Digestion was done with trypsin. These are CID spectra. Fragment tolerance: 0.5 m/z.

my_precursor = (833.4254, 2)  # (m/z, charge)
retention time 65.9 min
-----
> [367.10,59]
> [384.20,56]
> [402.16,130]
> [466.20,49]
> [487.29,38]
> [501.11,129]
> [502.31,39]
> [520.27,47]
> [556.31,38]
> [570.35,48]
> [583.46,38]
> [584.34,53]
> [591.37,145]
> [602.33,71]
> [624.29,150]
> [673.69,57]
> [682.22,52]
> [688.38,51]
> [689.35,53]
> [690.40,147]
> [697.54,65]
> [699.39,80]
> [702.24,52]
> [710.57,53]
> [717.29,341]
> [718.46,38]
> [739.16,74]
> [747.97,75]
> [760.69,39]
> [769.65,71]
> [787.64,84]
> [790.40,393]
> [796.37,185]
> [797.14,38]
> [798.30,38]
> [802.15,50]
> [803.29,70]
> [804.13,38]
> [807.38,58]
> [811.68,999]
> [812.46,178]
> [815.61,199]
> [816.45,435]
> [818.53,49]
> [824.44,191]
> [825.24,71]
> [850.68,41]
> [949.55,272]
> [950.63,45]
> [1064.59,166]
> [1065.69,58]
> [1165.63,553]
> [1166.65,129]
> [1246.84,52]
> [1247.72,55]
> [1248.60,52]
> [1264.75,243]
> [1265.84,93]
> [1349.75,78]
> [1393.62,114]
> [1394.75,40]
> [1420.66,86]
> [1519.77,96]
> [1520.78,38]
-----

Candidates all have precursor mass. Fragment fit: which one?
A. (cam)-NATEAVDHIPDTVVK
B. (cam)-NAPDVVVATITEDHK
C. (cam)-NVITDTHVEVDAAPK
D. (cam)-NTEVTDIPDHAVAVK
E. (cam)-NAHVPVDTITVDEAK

Candidate D. The number of matched b and y ions is 5 for A, 4 for B, 8 for C, 20 for D and 6 for E.

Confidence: 0.90
Annotated peaks:
1165.63 y11
717.29 b6
949.55 y9
1264.75 y12
824.44 precursor-H2O 2+
1064.59 y10
624.29 y6
402.16 b3
501.11 b4
1166.65 y11 isotope
1393.62 y13
1519.77 b14
1265.84 y12 isotope
1420.66 b13
699.39 b6-H2O
1349.75 b12
747.97 y14 2+
602.33 b5
697.54 y13 2+
1065.69 y10 isotope
384.20 b3-H2O
1247.72 y12-NH3
584.34 b5-H2O
689.35 a6
1248.60 y12-NH3 isotope
818.53 y8-H2O
950.63 y9 isotope
1394.75 y13 isotope
583.46 y11 2+
718.46 b6 isotope
1520.78 b14 isotope
487.29 y5